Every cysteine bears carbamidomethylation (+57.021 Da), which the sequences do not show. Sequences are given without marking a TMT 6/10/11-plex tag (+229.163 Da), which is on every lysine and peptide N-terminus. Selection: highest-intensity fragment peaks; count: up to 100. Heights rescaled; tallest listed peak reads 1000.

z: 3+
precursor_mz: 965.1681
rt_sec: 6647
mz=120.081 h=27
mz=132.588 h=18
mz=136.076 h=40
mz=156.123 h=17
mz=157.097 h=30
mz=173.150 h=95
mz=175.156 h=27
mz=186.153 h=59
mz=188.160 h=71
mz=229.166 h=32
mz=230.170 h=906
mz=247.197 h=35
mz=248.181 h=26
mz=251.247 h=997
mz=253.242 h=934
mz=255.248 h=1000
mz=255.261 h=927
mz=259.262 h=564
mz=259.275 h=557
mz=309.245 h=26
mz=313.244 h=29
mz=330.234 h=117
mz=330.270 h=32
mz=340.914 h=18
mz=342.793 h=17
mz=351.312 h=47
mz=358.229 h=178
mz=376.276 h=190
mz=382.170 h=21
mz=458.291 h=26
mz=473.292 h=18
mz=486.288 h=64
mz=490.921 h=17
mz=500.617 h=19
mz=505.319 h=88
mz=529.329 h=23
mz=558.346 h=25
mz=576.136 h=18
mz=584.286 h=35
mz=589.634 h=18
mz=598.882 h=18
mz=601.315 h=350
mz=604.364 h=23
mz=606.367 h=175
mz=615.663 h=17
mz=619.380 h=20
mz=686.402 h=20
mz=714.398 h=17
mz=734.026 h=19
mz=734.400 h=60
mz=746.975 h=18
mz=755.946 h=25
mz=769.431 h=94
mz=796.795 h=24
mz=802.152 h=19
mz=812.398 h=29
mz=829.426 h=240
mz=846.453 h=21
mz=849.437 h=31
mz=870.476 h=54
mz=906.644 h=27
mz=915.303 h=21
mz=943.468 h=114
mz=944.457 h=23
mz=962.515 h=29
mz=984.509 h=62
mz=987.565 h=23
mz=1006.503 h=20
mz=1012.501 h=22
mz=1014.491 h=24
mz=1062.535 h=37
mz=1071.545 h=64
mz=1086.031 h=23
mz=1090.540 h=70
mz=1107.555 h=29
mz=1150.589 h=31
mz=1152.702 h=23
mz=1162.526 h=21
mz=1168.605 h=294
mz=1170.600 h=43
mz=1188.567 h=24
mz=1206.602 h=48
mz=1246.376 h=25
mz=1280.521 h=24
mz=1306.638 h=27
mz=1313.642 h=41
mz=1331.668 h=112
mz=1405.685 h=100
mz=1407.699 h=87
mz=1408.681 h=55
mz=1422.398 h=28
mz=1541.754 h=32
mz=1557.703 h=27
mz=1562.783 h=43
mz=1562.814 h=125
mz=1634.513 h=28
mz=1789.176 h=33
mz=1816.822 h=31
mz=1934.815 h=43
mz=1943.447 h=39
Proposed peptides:
1. QQDIDNFKDYPSNTYTEK, 0.99
Modifications: only the fixed ones
Elemental formula: C120[13C]12H200N27[15N]3O42
Theoretical neutral mass: 2892.4750 Da
Share of listed intensity explained: 34%
Protein's organism: Mytilus galloprovincialis
Precursor neutral mass: 2892.482 Da
Fragment annotation:
ion	m/z
y1	376.28
y2	505.32
y3	606.37
y4	769.43
y5	870.48
y7	1071.55
y8	1168.61
y9	1331.67
b1	358.23
b2	486.29
b3	601.32
b4	714.40
b5	829.43
b6	943.47
b7	1090.54
b9	1562.81
b13^2	1012.50
y8-H2O	1150.59
b3-NH3	584.29
b5-NH3	812.40
a1	330.23
a2	458.29
a4	686.40
a7	1062.54
NFK internal	619.38
DNFK internal	734.40
imm(F)	120.08
imm(Y)	136.08
cleaved tag	230.17

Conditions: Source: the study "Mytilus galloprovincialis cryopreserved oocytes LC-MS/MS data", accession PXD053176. The sample analysed here came from Mytilus galloprovincialis. The sample: material: oocytes; multiplexed conditions: seawater control, DMSO 1.5 M, ethylene glycol 1.5 M, each cryoprotectant with flash freezing or monitored slow freezing; fraction: 4. Protease for the digest: trypsin. Spectrometer: LTQ Orbitrap Elite.